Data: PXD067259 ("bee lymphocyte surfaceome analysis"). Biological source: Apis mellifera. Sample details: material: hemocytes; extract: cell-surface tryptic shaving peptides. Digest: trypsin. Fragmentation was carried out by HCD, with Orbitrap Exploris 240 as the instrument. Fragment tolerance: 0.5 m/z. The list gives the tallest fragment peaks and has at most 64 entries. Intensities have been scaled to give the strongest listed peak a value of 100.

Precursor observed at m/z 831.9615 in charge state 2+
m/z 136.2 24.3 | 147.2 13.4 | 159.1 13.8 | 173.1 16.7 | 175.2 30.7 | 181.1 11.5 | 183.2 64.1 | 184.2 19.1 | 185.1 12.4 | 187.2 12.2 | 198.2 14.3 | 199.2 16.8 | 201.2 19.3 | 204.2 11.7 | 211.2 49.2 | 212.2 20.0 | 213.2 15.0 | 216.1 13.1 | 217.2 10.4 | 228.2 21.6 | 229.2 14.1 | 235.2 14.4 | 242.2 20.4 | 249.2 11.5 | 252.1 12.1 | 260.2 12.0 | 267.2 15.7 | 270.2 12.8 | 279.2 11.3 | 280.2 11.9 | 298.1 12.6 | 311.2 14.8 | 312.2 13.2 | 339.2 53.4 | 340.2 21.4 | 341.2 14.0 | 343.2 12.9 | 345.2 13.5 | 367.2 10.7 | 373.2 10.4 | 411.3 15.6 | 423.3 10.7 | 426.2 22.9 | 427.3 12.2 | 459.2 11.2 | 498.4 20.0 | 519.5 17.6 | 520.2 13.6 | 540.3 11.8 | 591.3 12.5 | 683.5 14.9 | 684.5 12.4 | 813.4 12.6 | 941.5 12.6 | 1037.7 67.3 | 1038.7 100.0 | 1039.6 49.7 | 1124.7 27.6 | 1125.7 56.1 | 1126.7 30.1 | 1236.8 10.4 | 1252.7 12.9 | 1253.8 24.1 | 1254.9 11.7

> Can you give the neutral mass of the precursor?
In daltons, 1661.908, from (m/z − 1.00728) × 2.

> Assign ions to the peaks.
{"y1": 175.2, "y4": 498.4, "y10": 1037.7, "y10(2+)": 519.5, "y11": 1124.7, "y12": 1252.7, "b2": 201.2, "b3": 298.1, "b4": 411.3, "b2-H2O": 183.2, "b3-H2O": 280.2, "a2": 173.1, "a3 or y2-H2O": 270.2, "y6 or y13(2+)": 683.5}

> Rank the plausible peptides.
VTPLQSPGAENAPLIR (near certain, 99%)